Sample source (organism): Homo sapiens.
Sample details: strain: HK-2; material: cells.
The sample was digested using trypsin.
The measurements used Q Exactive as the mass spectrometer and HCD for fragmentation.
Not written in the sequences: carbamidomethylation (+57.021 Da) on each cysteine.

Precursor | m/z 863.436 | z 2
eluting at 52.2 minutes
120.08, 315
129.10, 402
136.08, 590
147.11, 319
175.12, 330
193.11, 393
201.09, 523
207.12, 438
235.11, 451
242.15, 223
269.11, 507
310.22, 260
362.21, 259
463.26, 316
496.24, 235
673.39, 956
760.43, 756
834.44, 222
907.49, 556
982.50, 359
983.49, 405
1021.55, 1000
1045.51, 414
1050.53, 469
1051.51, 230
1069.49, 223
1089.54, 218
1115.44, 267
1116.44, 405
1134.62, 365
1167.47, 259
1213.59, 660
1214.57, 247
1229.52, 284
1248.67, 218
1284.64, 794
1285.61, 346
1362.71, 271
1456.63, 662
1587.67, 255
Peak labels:
- y1 +K, 147.11
- y8, 834.44
- y10 +SE, 1050.53
- y11 +Y, 1213.59
- y12 +A, 1284.64
- b2 +EA, 201.09
- y1-18, 129.10
- b5-17, 496.24
- Imm-Y, 136.08
Leading candidate: EAIQAYSESLMTSAPK
ID confidence: 90%
Alternative assignments: -
Mods: none; Chemical formula: C74H120N18O27S; Monoisotopic mass: 1724.8291 Da; Explained intensity: 26%; Cleavages seen: 6 of 15; Order not fixed by the main ion series: E1-A2, I3-Q4, S7-E8, S9-P15